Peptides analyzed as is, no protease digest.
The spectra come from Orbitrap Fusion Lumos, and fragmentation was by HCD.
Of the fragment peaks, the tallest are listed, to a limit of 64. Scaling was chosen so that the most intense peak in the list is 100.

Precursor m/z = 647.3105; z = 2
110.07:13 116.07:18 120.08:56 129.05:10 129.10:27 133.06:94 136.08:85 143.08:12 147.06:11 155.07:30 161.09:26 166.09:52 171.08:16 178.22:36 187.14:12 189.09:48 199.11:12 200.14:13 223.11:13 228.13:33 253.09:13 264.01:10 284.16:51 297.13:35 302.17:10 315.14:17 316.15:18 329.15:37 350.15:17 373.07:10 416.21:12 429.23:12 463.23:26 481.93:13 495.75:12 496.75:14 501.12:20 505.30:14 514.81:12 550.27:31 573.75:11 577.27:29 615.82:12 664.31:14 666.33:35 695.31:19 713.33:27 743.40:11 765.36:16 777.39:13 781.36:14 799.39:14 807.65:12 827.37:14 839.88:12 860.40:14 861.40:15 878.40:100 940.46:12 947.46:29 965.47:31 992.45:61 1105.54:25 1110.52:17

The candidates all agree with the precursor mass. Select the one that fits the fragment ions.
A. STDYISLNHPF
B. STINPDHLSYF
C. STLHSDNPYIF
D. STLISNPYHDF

The answer is B.

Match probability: 99%
Assigned peaks: 166.09 -> y1, 329.15 -> y2, 666.33 -> y5, 781.36 -> y6, 878.40 -> y7, 992.45 -> y8, 1105.54 -> y9, 189.09 -> b2, 302.17 -> b3, 416.21 -> b4, 765.36 -> b7, 965.47 -> b9, 171.08 -> b2-H2O, 284.16 -> b3-H2O, 861.40 -> b8-NH3, 947.46 -> b9-H2O, 1110.52 -> b10-H2O, 161.09 -> a2, 200.14 -> internal-IN-CO, 228.13 -> internal-IN, 253.09 -> internal-DH, 350.15 -> internal-PDH, 463.23 -> internal-PDHL, 550.27 -> internal-PDHLS, 713.33 -> internal-PDHLSY, 110.07 -> imm(H), 120.08 -> imm(F), 136.08 -> imm(Y)